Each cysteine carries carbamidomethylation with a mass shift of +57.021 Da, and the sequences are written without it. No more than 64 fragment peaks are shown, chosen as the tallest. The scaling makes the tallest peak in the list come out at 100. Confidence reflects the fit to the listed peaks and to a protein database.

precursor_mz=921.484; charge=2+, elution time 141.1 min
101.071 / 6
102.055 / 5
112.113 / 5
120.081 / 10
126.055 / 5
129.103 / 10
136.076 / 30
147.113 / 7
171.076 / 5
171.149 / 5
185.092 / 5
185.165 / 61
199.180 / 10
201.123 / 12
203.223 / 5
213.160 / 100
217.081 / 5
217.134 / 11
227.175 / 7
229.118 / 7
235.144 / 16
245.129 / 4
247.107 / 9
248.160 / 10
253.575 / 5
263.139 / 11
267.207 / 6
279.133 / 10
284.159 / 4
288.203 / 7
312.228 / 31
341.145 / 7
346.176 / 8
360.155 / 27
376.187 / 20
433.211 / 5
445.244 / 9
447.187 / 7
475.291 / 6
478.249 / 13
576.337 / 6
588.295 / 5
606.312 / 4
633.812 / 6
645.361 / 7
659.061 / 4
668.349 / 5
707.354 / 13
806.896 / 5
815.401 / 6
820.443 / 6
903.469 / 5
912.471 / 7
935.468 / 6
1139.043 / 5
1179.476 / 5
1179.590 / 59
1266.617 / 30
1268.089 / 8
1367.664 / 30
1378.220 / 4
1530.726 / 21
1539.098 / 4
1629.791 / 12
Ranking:
- IVVYTSPFDLTQTETK - very strong, 99%
PTMs: none; Cleavages seen: 12 of 15; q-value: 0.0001; Protein: T-complex protein 1 subunit theta (bma-cct-8, A0A0J9Y538); Location: 239-254; Protein's organism: Brugia malayi
Explained peaks:
101.071 / 6 imm(Q)
102.055 / 5 imm(E)
112.113 / 5 unknown
120.081 / 10 imm(F)
126.055 / 5 unknown
129.103 / 10 y1-H2O
136.076 / 30 imm(Y)
147.113 / 7 y1
171.076 / 5 unknown
171.149 / 5 unknown
185.092 / 5 int. SP
185.165 / 61 a2
199.180 / 10 unknown
201.123 / 12 int. DL-CO
203.223 / 5 unknown
213.160 / 100 b2
217.081 / 5 unknown
217.134 / 11 int. PF-CO
227.175 / 7 unknown
229.118 / 7 int. DL
235.144 / 16 int. VY-CO
245.129 / 4 int. PF
247.107 / 9 unknown
248.160 / 10 y2
253.575 / 5 unknown
263.139 / 11 int. VY
267.207 / 6 unknown
279.133 / 10 unknown
284.159 / 4 unknown
288.203 / 7 unknown
312.228 / 31 b3
341.145 / 7 unknown
346.176 / 8 unknown
360.155 / 27 int. PFD
376.187 / 20 int. FDL
433.211 / 5 unknown
445.244 / 9 unknown
447.187 / 7 int. SPFD
475.291 / 6 b4
478.249 / 13 y4
576.337 / 6 b5
588.295 / 5 y5-H2O
606.312 / 4 y5
633.812 / 6 y11^2+
645.361 / 7 b6-H2O
659.061 / 4 unknown
668.349 / 5 unknown
707.354 / 13 y6
806.896 / 5 y14-NH3^2+
815.401 / 6 y14^2+
820.443 / 6 y7
903.469 / 5 unknown
912.471 / 7 precursor-H2O^2+
935.468 / 6 y8
1139.043 / 5 unknown
1179.476 / 5 unknown
1179.590 / 59 y10
1266.617 / 30 y11
1268.089 / 8 unknown
1367.664 / 30 y12
1378.220 / 4 unknown
1530.726 / 21 y13
1539.098 / 4 unknown
1629.791 / 12 y14

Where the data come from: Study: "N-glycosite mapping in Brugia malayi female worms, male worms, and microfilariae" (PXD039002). The sample was taken from Brugia malayi. Sample conditions: material: whole worms; time: adult male; treatment: PNGase F deglycosylation in 18O water; extract: total tryptic peptides (no enrichment). Digest: trypsin. Instrument used: Q Exactive.